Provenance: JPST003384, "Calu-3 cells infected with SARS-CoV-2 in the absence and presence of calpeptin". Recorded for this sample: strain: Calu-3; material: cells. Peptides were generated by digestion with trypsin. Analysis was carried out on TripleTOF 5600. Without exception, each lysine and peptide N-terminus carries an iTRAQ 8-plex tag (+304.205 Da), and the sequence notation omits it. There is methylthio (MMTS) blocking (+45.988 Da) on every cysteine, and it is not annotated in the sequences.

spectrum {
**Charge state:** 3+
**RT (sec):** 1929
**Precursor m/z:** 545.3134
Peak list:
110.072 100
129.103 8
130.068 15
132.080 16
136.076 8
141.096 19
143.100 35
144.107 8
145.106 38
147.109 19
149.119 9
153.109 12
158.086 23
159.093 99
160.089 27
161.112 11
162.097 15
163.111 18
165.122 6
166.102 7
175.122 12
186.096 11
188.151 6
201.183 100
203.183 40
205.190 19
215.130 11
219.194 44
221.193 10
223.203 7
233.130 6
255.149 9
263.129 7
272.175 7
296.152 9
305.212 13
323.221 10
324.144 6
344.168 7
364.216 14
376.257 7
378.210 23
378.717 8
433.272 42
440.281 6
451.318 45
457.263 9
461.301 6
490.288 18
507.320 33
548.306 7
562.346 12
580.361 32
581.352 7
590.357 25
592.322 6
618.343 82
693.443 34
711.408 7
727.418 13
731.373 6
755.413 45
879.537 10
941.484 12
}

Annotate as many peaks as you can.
[(110.072, "imm. H"), (159.093, "imm. W"), (296.152, "int HW-CO"), (305.212, "intact tag"), (324.144, "int HW"), (378.210, "b4²⁺"), (433.272, "b1"), (451.318, "y1"), (490.288, "b2"), (562.346, "y2-H2O"), (580.361, "y2"), (590.357, "a3"), (592.322, "b7²⁺"), (618.343, "b3"), (693.443, "y3"), (727.418, "a4"), (755.413, "b4"), (879.537, "y4"), (941.484, "b5")]

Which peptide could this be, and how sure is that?
QGQHWLEK
Posterior probability: 99%

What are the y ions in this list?
y1, y2, y3 and y4.

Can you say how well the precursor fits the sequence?
The deviation from the calculated m/z of 545.3139 is -0.8 ppm.